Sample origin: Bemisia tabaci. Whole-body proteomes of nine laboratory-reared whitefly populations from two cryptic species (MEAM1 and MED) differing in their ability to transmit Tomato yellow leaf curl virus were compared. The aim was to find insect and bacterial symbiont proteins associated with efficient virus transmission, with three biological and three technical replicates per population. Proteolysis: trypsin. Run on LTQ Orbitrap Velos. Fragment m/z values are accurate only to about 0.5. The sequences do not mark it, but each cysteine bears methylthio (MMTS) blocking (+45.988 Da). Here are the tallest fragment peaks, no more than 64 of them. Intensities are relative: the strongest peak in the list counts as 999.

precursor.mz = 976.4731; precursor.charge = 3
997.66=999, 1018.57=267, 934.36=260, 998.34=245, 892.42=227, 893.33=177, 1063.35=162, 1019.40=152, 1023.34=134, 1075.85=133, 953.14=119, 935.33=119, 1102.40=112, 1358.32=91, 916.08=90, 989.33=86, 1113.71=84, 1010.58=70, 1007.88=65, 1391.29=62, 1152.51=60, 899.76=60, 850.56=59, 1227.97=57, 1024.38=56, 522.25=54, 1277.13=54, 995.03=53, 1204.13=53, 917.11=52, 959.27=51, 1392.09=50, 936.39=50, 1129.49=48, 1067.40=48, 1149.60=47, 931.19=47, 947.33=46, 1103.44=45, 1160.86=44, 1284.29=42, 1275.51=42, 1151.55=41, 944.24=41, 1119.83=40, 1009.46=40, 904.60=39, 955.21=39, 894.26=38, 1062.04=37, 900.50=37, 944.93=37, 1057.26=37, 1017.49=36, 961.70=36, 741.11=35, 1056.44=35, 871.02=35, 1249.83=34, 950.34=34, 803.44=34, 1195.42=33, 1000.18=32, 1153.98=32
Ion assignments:
ion	m/z
y4	522.25
y7 +PSW	892.42
y8 +M	1023.34
y9 +Q	1151.55
y17^2	997.66
y18^2 +M	1063.35
y19^2 +T	1113.71
y24^2	1358.32
b8	803.44
b9 +M	934.36
b18^2	953.14
b19^2 +M	1018.57
b23^2	1277.13
b9 iso1	935.33
y8 iso1	1024.38
Putative peptide: VICPTAATMPVTLNNGFQMPSWFDLK
Conf.: strong, 90%
Mass error: +2.9 ppm
Matched intensity: 48%
Cleavages seen: 9 of 25
Source protein: palmitoyl-protein hydrolase (BEMITA_LOCUS916, A0A9N9ZZL9)
Position in protein: 45-70
Measured neutral mass: 2926.397 Da
Order not shown by the fragments: V1-I2, C3-A7, P10-F17, P20-W22, D24-K26